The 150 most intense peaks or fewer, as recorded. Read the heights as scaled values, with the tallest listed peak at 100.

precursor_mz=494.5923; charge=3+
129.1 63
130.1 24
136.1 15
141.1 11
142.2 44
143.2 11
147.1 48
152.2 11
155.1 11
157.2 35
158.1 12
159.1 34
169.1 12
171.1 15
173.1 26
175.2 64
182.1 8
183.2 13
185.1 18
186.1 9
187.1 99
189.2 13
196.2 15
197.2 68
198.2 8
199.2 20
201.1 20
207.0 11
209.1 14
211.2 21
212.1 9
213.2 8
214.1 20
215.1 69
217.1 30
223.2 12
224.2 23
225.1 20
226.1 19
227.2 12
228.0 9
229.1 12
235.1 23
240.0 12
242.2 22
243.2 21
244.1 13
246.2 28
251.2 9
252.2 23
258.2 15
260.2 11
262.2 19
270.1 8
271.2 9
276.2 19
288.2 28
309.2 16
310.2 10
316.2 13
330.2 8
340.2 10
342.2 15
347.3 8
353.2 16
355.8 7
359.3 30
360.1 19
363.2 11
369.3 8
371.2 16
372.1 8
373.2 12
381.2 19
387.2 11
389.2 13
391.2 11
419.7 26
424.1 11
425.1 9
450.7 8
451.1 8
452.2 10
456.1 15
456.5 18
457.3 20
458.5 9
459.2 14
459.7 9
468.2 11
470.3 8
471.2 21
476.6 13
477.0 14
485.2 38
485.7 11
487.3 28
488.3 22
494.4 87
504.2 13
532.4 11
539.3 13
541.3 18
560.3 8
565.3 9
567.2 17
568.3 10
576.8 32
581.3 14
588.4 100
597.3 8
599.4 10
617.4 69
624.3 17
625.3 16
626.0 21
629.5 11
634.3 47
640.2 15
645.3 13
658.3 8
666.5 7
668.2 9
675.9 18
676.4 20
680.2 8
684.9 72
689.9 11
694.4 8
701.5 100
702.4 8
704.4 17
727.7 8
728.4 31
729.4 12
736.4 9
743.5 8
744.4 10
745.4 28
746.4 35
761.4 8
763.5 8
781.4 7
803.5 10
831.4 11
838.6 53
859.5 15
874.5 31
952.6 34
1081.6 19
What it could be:
1) ITDAENHLTQAIR: firm, 99%
Molecular formula: C62H104N20O22 | Precursor error: -5.6 ppm | Intensity explained: 32% | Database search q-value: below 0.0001 | Protein match: Uncharacterized protein (AB1Y20_018625, A0AB34JNS2) | Neutral mass: 1480.755 Da
Explained peaks:
y6+: 701.5
y5+: 588.4
a2+: 187.1
y12++: 684.9
b2+: 215.1
b2-H2O+: 197.2
y1+: 175.2
y7+: 838.6
y11++: 634.3
y1-H2O+: 157.2
y8+: 952.6
y10++: 576.8
y3+: 359.3
y2+: 288.2
y4+: 487.3
y9+: 1081.6
y9++: 541.3
y8++: 477.0
b7++: 391.2
y2-NH3+: 271.2
y6+ iso1: 702.4
y4-NH3+: 470.3
b3+: 330.2
b7+: 781.4

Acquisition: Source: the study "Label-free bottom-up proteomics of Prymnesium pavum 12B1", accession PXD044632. This one is from Prymnesium parvum. Experimental condition: strain: 12B1; material: lyophilized cell pellet; extract: tryptic peptides (urea/SDS lysate). Enzymatic digestion was performed using trypsin. Instrument and fragmentation method: Orbitrap Fusion, HCD. Expect fragment mass errors of up to 0.5 m/z.